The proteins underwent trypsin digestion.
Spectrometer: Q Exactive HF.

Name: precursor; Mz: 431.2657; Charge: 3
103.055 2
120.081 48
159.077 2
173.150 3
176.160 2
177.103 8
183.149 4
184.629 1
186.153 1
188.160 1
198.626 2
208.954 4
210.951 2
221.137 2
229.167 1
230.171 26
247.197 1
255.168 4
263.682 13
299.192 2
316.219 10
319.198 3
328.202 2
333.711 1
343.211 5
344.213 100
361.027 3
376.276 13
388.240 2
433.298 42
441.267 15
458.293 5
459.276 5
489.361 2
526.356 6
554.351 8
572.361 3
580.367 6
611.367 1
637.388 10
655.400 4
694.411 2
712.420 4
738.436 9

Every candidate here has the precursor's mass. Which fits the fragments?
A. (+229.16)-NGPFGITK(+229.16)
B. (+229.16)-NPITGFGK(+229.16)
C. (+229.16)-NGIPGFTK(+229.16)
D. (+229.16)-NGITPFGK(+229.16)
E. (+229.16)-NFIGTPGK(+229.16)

B; (+229.16)-NPITGFGK(+229.16).

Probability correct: 99%
Identified fragments: {"376.28": "y1", "433.30": "y2", "580.37": "y3", "637.39": "y4", "319.20": "y4²⁺", "738.44": "y5", "344.21": "b1", "441.27": "b2", "554.35": "b3", "655.40": "b4", "712.42": "b5", "694.41": "b5-H2O", "316.22": "a1", "526.36": "a3", "159.08": "int. TG", "120.08": "immonium F", "230.17": "whole tag"}